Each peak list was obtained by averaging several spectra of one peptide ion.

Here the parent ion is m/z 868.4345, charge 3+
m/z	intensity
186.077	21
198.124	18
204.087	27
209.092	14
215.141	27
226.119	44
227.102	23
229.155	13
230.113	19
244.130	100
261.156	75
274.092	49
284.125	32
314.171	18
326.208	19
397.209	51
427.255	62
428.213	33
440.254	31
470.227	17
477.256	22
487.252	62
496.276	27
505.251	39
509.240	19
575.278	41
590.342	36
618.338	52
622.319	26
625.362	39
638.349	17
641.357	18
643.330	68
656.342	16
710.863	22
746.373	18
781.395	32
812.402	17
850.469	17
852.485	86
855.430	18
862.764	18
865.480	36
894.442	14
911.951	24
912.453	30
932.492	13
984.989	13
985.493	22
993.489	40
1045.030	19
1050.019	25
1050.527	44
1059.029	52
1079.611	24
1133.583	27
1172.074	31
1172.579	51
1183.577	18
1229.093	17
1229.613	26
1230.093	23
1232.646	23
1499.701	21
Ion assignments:
  261.16 y2 +NK
  487.25 y4 +PE
  244.13 y4²⁺
  894.44 y7 +PYF
  1050.53 y8 +R
  710.86 y11²⁺ +EQL
  911.95 y15²⁺
  993.49 y16²⁺ +Y
  1050.02 y17²⁺ +L
  505.25 b4
  618.34 b5 +L
  781.40 b6 +Y
  1183.58 b10
  855.43 b14²⁺
  985.49 b16²⁺ +PY
  1059.03 b17²⁺ +F
  1172.07 b19²⁺ +PE
  1229.09 b20²⁺ +N
  470.23 y4-NH3
  477.26 a4
  590.34 a5
  862.76 p-NH3³⁺
  912.45 y15²⁺ M+1
  1172.58 b19²⁺ M+1
  1229.61 b20²⁺ M+1
Peptide call: Q[-17.0265]KQHLYSISDEQLRPYFPENK (0.99)
Bonds covered: 10 of 20
Species: Escherichia coli

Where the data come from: The sample originates from Escherichia coli. Fragmentation: HCD.